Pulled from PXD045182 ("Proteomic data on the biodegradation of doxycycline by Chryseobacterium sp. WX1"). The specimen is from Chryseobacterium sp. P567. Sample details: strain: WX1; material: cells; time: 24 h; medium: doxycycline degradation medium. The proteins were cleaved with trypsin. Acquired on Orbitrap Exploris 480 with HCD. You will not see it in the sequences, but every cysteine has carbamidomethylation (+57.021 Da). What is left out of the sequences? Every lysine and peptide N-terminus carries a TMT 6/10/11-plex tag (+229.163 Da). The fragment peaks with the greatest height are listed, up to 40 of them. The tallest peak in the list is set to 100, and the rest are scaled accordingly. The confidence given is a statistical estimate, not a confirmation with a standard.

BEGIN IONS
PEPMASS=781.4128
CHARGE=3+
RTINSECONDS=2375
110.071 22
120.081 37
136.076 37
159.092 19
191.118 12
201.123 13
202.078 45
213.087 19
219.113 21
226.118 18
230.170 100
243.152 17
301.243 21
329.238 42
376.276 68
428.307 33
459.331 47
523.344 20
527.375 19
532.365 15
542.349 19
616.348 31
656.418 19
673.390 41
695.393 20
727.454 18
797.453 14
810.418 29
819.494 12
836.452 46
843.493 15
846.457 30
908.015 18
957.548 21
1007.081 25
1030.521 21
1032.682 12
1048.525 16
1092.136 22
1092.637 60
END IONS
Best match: ALQMYPDVNASIDGDFK 90%
PTMs: only the fixed ones | Molecular formula: C99[13C]8H166N22[15N]2O32S | Calculated monoisotopic mass: 2341.2030 Da | Mass error: +5.8 ppm | Bonds covered: 8 of 16 | Precursor neutral mass: 2341.217 Da | Residues the ladder does not order: A1-Q3, P6-D7, V8-I12, G14-D15
Fragment assignments:
immonium F 120.081
immonium Y 136.076
whole tag 230.170
y1 376.276
y2 523.344
b3 542.349
b4 673.390
y4 695.393
y5 810.418
b5 836.452
b7-H2O 1030.521
b7 1048.525